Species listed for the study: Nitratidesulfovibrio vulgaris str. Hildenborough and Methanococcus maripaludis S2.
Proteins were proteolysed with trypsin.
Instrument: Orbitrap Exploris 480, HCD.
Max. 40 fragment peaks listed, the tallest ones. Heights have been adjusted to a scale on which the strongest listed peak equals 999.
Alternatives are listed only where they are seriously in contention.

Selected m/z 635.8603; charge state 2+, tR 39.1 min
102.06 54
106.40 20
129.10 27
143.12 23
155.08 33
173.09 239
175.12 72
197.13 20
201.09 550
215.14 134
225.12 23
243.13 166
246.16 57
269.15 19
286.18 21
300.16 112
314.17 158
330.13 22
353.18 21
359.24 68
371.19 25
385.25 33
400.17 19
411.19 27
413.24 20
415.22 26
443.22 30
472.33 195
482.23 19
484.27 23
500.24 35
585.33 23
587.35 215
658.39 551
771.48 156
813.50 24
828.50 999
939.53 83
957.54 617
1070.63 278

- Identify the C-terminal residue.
  It is arginine (R).

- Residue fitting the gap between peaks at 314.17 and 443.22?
  Peak-to-peak difference 129.05; matches glutamate (E), residue mass 129.04.

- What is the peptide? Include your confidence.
  AELEGLADILAR
Probability correct: 99%
Could also be: none

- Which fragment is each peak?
  828.50 y8
957.54 y9
658.39 y6
201.09 b2
1070.63 y10
173.09 a2
587.35 y5
472.33 y4
243.13 internal EL
314.17 b3
771.48 y7
215.14 internal EL-CO
300.16 internal LEG
939.53 y9-H2O
175.12 y1
359.24 y3
246.16 y2
102.06 immonium E
500.24 b5
443.22 b4
415.22 a4
371.19 internal EGLA
225.12 internal EL-H2O
286.18 a3
413.24 internal LEGL
482.23 b5-H2O

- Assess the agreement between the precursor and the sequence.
  The expected m/z is 635.8537, making the error +10.4 ppm.